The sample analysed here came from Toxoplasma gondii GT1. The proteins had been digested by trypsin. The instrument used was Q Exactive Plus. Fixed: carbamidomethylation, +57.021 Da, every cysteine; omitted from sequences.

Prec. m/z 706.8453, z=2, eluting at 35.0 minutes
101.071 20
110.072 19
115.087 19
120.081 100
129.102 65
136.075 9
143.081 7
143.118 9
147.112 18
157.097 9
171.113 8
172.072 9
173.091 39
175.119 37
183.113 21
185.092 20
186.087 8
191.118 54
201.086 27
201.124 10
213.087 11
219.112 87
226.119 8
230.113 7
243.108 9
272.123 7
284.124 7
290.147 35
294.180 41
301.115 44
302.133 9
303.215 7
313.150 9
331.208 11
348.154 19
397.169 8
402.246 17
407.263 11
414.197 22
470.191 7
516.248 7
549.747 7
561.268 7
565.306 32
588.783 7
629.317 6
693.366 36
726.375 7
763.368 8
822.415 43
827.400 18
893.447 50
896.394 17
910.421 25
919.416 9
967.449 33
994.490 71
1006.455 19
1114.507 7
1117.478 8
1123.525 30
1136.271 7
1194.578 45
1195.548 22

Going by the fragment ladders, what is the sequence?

Since the precursor at m/z 706.8453 has charge 2+, its neutral mass is 1411.676 Da.

y series, read from the C-terminus, starting from water plus a proton (19.018):
y1 175.119: +156.101 = R
y(n) 331.208: +156.089 = maybe R, or G + V; order not shown
y(n) 402.246: +71.038 = A
y(n) 565.306: +163.060 = Y
y(n) 693.366: +128.060 = Q
y(n) 822.415: +129.049 = E
y(n) 893.447: +71.032 = A
y(n) 994.490: +101.043 = T
y(n) 1123.525: +129.035 = E
y(n) 1194.578: +71.053 = A
Delta mass, final y ion to intact peptide (MH+): 218.11 = maybe A + F; order not shown

b series, N-terminal residue first, counted from a proton (1.007):
b2 219.112: +218.105 = maybe A + F; order not shown
b3 290.147: +71.035 = A

Together the steps give {218.105}AETAEQYA{156.089}R, with each open stretch written as its mass.

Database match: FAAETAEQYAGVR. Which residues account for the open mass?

218.105: FA, 218.106 by calculation
156.089: GV, 156.090 by calculation
The peptide's calculated mass is 1411.673 Da.

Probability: 0.99
What each peak is:
101.071	immonium Q
115.087	int AA-CO
120.081	immonium F
129.102	int GV-CO
136.075	immonium Y
143.081	int AA
157.097	int GV
173.091	int TA
175.119	y1
191.118	a2
201.086	int AE
219.112	b2
272.123	int AAE
284.124	int AET-H2O
290.147	b3
302.133	int AET
331.208	y3
402.246	y4
565.306	y5
588.783	y11-H2O^2
693.366	y6
822.415	y7
893.447	y8
994.490	y9
1123.525	y10
1194.578	y11